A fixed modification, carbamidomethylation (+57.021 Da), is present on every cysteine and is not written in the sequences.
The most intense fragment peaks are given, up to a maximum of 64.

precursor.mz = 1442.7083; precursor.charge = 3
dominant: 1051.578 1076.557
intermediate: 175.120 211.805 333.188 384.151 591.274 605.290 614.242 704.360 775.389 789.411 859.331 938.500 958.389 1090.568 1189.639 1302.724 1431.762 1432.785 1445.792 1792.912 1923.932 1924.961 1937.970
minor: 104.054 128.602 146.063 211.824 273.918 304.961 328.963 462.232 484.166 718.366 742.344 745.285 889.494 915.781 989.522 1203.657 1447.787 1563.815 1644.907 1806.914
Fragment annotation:
m/z 104.054: imm M
m/z 175.120: y1
m/z 333.188: y3
m/z 384.151: internal PGDN
m/z 462.232: y4
m/z 591.274: y5
m/z 614.242: internal PGDNTE
m/z 704.360: y6
m/z 775.389: y7
m/z 938.500: b9
m/z 989.522: y9
m/z 1051.578: b10
m/z 1076.557: y10
m/z 1189.639: y11
m/z 1302.724: y12
m/z 1431.762: y13
m/z 1447.787: b14
m/z 1644.907: y15
m/z 1806.914: b17
m/z 1923.932: b36-18(2+)
m/z 1937.970: b18
Best candidate: TTDVTGIIHLPE(me)GVEMVMPGDNTEMNVELISTIAIEEGTR
Confidence in the match: speculative, 25%

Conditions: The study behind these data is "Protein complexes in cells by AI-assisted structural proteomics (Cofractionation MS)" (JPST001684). The biological source of the sample is Bacillus subtilis subsp. subtilis str. 168. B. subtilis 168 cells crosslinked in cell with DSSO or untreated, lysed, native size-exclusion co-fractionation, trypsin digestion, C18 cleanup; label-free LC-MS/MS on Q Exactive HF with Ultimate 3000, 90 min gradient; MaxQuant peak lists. Sample conditions: strain: 168. The protease used was trypsin.